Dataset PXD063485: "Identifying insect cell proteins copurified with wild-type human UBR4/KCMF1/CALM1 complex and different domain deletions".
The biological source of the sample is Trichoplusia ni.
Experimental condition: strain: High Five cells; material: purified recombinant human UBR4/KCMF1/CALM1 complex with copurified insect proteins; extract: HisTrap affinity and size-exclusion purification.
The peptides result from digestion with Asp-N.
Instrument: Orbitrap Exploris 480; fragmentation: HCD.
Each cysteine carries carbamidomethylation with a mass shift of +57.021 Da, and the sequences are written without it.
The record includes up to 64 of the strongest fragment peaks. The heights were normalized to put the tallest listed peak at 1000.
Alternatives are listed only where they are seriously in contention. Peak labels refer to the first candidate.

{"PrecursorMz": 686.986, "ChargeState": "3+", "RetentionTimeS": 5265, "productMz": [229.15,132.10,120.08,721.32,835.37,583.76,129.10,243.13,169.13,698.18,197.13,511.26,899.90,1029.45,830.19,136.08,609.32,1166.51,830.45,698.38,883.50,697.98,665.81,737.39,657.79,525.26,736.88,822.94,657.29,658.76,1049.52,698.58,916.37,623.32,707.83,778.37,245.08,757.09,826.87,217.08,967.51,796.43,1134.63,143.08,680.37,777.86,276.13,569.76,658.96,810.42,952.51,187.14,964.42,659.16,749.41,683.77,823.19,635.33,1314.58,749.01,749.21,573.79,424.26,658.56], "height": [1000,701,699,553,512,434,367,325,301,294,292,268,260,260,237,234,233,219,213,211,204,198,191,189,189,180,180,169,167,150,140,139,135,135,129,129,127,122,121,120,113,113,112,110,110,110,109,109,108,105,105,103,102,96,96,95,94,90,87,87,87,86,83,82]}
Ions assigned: y1 = 132.10, b2 = 245.08, b7 = 916.37, b8 = 1029.45, b9 = 1166.51, b9++ = 583.76, b10++ = 657.29, b11++ = 721.32, b12++ = 777.86, b13++ = 835.37, b14++ = 899.90, b15++ = 964.42, y2-H2O = 243.13, b13-NH3++ = 826.87, a2 = 217.08, immonium F = 120.08, b10++ iso1 = 657.79, b12++ iso1 = 778.37
Candidates, best first:
- DEEQREELHFQLDEEL, 0.90
PTMs: none | Formula: C87H131N23O35 | Monoisotopic mass: 2057.9178 Da | Explained intensity: 39% | Bonds covered: 10 of 15 | Taxon: Trichoplusia ni | Order taken from the database: D1-E2, E3-E7